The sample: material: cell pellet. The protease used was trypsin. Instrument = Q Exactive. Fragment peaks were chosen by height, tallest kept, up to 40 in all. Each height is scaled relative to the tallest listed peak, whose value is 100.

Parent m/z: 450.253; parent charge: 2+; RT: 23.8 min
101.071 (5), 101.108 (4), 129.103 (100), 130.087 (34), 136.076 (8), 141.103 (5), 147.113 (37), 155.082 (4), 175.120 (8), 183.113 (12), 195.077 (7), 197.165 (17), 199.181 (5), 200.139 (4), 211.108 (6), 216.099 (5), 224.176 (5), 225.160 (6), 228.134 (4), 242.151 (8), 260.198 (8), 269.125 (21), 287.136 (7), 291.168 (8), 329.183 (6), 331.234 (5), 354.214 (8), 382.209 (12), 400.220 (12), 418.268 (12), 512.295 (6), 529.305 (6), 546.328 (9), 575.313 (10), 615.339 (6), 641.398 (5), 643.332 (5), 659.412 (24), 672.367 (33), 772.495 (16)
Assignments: 129.103 y1-H2O, 147.113 y1, 130.087 y1-NH3, 672.367 y7, 269.125 int(NPG), 382.209 b4, 575.313 y6, 291.168 y3, 354.214 a4, 211.108 b2-NH3, 228.134 b2, 101.108 imm. K, 200.139 a2
Peptide: INPGNIGSK 0.99
Modifications: none | Chemical formula: C38H66N12O13 | Explained intensity: 56% | Measured neutral mass: 898.491 Da
Probable second peptide in the scan: KLIQSAIK [z=2] - 260.198 y2, 331.234 y3, 418.268 y4, 546.328 y5, 641.398 b6, 659.412 y6, 772.495 y7